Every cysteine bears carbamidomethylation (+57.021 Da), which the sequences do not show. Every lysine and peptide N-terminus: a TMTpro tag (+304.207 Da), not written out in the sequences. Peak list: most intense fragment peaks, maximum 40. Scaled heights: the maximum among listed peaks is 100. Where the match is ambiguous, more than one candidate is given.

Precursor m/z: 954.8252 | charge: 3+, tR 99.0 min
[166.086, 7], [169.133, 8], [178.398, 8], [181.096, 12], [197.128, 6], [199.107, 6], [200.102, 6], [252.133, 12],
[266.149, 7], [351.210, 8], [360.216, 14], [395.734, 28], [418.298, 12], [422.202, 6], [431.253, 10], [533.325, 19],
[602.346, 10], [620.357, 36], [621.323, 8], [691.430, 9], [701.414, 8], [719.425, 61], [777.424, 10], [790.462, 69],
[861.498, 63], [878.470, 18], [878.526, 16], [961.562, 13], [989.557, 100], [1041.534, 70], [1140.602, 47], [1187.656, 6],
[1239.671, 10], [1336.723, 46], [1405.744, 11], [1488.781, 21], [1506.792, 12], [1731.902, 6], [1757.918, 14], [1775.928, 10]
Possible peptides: {"IDSVAAQPTATS[Phospho]PVVYTRPAISSF": "probable, 95%"}
PTMs: phosphorylation on S12
Elemental formula: C119[13C]7H202N29[15N]2O42P
Error: +0.0 ppm
Explained intensity: 82%
Measured neutral mass: 2861.454 Da
Termini: one end was not made by the enzyme
Fragment ions: 166.086 = y1; 169.133 = int(PV-CO); 181.096 = int(PT-H2O); 197.128 = int(PV); 199.107 = int(PT); 200.102 = int(AQ); 418.298 = b1; 533.325 = b2; 602.346 = b3-H2O; 620.357 = b3; 621.323 = y6; 691.430 = a4; 701.414 = b4-H2O; 719.425 = b4; 777.424 = y7; 790.462 = b5; 861.498 = b6; 878.470 = y8; 961.562 = a7; 989.557 = b7; 1041.534 = y9; 1140.602 = y10; 1187.656 = b9; 1239.671 = y11; 1336.723 = y12; 1405.744 = y13-H3PO4; 1506.792 = y14-H3PO4; 1775.928 = y17-H3PO4

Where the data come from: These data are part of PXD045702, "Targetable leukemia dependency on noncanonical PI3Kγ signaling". The sample material stems from Homo sapiens. The sample: extract: phosphopeptide enrichment (Fe-NTA). Cleaved with trypsin. Peptides were fragmented with HCD and the spectra were recorded on Orbitrap Fusion Lumos.